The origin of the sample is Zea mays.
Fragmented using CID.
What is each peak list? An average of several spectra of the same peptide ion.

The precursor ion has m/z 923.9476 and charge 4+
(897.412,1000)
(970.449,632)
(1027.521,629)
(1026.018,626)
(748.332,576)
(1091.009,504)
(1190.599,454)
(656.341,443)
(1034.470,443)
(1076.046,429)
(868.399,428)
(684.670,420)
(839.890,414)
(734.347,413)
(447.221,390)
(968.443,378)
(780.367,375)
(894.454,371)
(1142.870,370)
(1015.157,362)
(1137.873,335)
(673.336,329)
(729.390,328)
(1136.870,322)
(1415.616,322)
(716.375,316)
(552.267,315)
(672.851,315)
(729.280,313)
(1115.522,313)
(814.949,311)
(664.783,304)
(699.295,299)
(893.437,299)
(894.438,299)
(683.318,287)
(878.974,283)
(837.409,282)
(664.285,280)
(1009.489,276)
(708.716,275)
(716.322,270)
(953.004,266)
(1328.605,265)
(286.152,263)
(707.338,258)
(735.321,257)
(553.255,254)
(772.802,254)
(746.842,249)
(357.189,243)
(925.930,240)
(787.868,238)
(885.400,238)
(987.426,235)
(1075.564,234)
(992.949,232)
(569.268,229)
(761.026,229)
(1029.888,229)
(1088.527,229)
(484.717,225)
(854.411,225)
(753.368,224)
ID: VWAETFYAM[Oxidation]AENNVM[Oxidation]FEGILLKPSM[Oxidation]VTPGAEAK [90%]
Modifications: oxidation on M9, oxidation on M15 and oxidation on M25
Molecular formula: C166H254N38O51S3
Backbone bonds with an ion: 12 of 32
Order not fixed by the main ion series: V1-W2, E4-F6, M9-N13, M15-F16, E17-I19, L21-K22, P23-V26, T27-K33
Annotated peaks: 673.34 (y7) | 552.27 (y11++) | 672.85 (y13++) | 729.39 (y14++) | 878.97 (y17++) | 1026.02 (y19++) | 1075.56 (y20++) | 286.15 (b2) | 357.19 (b3) | 734.35 (b6) | 897.41 (b7) | 968.44 (b8) | 569.27 (b5-H2O) | 716.32 (b6-H2O) | 447.22 (int. FEGI)